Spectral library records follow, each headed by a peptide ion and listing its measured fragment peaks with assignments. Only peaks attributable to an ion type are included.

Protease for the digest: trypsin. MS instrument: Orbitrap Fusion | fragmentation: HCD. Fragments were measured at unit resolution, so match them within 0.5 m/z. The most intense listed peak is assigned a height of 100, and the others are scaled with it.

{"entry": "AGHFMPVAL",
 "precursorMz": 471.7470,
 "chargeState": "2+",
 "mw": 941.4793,
 "x": [110.2, 111.1, 120.1, 129.2, 132.1, 203.2, 266.2, 321.3, 413.3, 414.3, 544.3, 545.3, 641.4, 740.4, 741.4, 811.5],
 "i": [12, 35, 41, 21, 100, 57, 30, 31, 49, 15, 81, 26, 18, 38, 15, 12],
 "annotation": ["immonium H", "b2-H2O", "immonium F", "b2", "y1", "y2", "b3", "b6++", "b4", "b4 iso1", "b5", "b5 iso1", "b6", "b7", "b7 iso1", "b8"]}
Estimated probability: 99%